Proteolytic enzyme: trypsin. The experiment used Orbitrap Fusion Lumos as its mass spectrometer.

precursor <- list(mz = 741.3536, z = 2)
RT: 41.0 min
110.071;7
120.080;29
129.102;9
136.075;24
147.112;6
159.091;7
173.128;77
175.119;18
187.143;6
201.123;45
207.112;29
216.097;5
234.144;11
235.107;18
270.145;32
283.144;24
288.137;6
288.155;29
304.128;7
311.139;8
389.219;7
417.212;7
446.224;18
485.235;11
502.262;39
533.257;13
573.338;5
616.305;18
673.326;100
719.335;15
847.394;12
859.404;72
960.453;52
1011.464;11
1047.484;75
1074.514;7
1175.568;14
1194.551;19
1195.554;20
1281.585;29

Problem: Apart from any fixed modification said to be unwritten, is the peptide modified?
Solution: No modification to report.

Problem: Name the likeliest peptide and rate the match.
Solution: SLSFSTWGNPTER [99%]

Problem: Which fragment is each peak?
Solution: y1 at 175.119, y4 at 502.262, y5 at 616.305, y6 at 673.326, y7 at 859.404, y8 at 960.453, y9 at 1047.484, y10 at 1194.551, y11 at 1281.585, b2 at 201.123, b3 at 288.155, y4-NH3 at 485.235, b3-H2O at 270.145, b4-H2O at 417.212, a2 at 173.128, int. SF-CO at 207.112, int. SF at 235.107, immonium F at 120.080, immonium W at 159.091, y10 13C at 1195.554